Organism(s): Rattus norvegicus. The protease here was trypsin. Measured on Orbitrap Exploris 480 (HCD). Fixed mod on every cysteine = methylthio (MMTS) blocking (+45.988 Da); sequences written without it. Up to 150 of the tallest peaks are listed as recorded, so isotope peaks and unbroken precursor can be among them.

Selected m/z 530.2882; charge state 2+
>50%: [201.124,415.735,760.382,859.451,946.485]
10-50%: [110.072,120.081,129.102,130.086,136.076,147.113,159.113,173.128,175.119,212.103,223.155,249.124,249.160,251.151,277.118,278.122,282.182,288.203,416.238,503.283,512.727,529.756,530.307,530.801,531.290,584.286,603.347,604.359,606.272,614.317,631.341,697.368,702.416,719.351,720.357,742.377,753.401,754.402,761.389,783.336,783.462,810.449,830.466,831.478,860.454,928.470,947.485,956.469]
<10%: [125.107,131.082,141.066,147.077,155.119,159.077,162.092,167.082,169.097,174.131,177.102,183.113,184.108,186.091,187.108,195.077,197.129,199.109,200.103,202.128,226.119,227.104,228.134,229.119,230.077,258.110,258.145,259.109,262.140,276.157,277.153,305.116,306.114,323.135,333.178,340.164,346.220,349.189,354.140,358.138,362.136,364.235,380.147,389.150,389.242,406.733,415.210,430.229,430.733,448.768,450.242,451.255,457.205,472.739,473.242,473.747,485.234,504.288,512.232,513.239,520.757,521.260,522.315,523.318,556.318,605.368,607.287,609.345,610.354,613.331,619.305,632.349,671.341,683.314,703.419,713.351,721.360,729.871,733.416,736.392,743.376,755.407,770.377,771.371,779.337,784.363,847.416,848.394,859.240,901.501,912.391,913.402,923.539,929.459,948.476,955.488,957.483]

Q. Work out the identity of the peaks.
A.
ion	m/z
y1-18	129.102
y1-17	130.086
y1	147.113
a2	173.128
a2 13C	174.131
b2-18	183.113
b2	201.124
b2 13C	202.128
y2-18	258.145
y2	276.157
b3-18	282.182
y3	389.242
y7^2+	430.229
y7^2+ 13C	430.733
int. EQNL	485.234
y4	503.283
y5-18	613.331
y5-17	614.317
y5	631.341
y5 13C	632.349
b6	671.341
y6-18	742.377
y6-18 13C	743.376
y6	760.382
y6 13C	761.389
y7	859.451
y7 13C	860.454
y8-18	928.470
y8-17	929.459
y8	946.485
y8 13C	947.485

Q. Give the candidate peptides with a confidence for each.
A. LSVEQNLEK
Confidence in the match: high, 99%
Likely interfering peptide: NDQVVTDLR (2+, m/z 530.28): y1 175.119, b2 230.077, y2 288.203, b3 358.138, b4 457.205, y5 603.347, y6 702.416